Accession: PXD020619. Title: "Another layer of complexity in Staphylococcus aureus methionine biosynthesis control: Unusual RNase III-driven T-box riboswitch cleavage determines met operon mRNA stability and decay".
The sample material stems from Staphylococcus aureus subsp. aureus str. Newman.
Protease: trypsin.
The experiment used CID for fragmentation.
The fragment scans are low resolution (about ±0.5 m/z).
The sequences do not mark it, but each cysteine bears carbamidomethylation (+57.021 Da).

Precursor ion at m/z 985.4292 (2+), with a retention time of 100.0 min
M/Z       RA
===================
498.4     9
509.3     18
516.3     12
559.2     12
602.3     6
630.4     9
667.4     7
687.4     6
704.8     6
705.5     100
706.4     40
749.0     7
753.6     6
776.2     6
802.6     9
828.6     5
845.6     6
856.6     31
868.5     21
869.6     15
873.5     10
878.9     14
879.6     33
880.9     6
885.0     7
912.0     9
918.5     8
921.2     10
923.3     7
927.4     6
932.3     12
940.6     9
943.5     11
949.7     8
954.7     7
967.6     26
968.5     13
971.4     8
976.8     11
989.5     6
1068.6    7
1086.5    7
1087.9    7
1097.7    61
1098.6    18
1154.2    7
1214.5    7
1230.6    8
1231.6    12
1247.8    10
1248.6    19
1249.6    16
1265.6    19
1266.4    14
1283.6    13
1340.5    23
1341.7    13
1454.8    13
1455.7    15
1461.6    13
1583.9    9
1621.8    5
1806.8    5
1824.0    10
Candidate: [Gln->pyro-Glu]-QFKENGWDNYPVCMAK [confident, 99%]
Modifications: cyclisation to pyroglutamate on the N-terminus
Monoisotopic mass: 1968.8499 Da
Matched intensity: 61%
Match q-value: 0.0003
Protein's organism: Staphylococcus aureus
Order taken from the database: Q1-F2, D8-N9, P11-V12, M14-A15
Ions assigned:
498.4	b(4)-H2O
509.3	y(4)
516.3	b(4)
602.3	a(5)
630.4	b(5)
705.5	y(6)
706.4	y(6) M+1
845.6	a(7)
856.6	y(14)^2+
868.5	y(7)
869.6	y(7) M+1
873.5	b(7)
921.2	y(15)-H2O^2+
971.4	b(8)-NH3
976.8	parent-H2O^2+
1097.7	y(9)
1098.6	y(9) M+1
1248.6	b(10)-NH3
1249.6	b(10)-NH3 M+1
1265.6	b(10)
1266.4	b(10) M+1
1283.6	y(10)
1454.8	y(12)
1455.7	y(12) M+1
1461.6	b(12)
1583.9	y(13)
1621.8	b(13)
1806.8	b(15)-NH3
1824.0	b(15)